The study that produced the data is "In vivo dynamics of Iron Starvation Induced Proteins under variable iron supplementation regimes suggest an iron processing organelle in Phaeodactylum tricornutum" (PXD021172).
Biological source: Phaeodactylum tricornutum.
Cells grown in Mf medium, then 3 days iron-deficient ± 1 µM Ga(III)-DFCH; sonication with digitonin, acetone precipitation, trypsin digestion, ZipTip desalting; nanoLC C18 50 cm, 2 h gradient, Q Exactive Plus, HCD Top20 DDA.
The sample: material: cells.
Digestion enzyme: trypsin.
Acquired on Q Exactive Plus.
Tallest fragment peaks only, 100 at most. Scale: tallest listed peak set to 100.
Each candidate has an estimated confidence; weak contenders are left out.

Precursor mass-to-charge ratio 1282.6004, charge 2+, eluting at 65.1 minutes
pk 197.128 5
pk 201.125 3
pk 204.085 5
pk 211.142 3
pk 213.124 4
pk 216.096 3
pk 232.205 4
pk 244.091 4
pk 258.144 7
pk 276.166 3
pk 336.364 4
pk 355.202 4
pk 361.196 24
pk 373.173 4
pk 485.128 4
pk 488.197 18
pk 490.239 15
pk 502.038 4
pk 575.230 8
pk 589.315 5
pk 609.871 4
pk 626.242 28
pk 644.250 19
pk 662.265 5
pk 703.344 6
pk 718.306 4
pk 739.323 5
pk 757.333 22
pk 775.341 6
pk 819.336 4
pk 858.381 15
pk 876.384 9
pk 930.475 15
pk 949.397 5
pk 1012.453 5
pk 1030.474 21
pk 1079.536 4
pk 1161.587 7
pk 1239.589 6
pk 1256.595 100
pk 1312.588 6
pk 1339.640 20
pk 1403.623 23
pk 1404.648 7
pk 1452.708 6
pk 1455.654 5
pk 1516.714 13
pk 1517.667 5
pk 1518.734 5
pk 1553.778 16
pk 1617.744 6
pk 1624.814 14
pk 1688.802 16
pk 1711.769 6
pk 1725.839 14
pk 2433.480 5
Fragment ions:
201.125	int. SL
258.144	b2
361.196	y2
373.173	b3
488.197	b4
490.239	y3
575.230	b5
589.315	y4
644.250	b6-H2O
662.265	b6
703.344	y5
757.333	b7-H2O
775.341	b7
858.381	b8-H2O
876.384	b8
930.475	y7
1030.474	b10-H2O
1239.589	y10-NH3
1256.595	y10
1339.640	y11-CH4SO
1403.623	y11
1452.708	y12-CH4SO
1516.714	y12
1617.744	y13
1688.802	y14
1725.839	y15-CH4SO
Suggested sequence: [+57.0215]-LSDDSSLTATLM[+15.9949]PNDNLNVEWR (confidence 0.70); alternatively none of these (confidence 0.30)